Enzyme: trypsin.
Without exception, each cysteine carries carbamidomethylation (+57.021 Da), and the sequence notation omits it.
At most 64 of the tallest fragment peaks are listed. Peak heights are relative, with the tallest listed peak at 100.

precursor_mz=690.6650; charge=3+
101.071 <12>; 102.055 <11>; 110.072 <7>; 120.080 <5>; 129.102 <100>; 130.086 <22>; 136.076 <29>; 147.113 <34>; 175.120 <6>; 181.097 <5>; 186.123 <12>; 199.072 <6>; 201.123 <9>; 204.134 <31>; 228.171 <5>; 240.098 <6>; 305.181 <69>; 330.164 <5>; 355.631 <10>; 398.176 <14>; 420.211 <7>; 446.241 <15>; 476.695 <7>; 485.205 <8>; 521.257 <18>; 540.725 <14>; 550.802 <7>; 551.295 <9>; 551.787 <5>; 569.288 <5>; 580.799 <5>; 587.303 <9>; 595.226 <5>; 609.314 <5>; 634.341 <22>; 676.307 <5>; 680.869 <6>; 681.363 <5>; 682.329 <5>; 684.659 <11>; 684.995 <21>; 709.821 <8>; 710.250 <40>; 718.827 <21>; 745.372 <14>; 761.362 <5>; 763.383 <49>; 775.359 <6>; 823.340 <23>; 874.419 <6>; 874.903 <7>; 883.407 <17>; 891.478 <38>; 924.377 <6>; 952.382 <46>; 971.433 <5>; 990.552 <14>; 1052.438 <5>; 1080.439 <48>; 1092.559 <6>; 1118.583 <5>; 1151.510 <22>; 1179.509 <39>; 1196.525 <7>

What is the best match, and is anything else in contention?
  YCRDDIEQVKELTDTGK: near certain, 99%

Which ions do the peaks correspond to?
147.113 → y1
204.134 → y2
305.181 → y3
420.211 → y4
521.257 → y5
634.341 → y6
763.383 → y7
891.478 → y8
446.241 → y8 2+
990.552 → y9
680.869 → y12 2+
595.226 → b4
710.250 → b5
355.631 → b5 2+
823.340 → b6
952.382 → b7
476.695 → b7 2+
1080.439 → b8
540.725 → b8 2+
1179.509 → b9
718.827 → b11 2+
883.407 → b14 2+
129.102 → y1-H2O
130.086 → y1-NH3
186.123 → y2-H2O
745.372 → y7-H2O
550.802 → y10-H2O 2+
551.295 → y10-NH3 2+
709.821 → b11-H2O 2+
1151.510 → a9
684.659 → p-H2O 3+
684.995 → p-NH3 3+
228.171 → internal VK
330.164 → internal LTD
101.071 → Imm-Q
102.055 → Imm-E
136.076 → Imm-Y

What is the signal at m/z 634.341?
m/z: 634.341 | Ion: y6 | Description: the last 6 residues (LTDTGK), charge 1+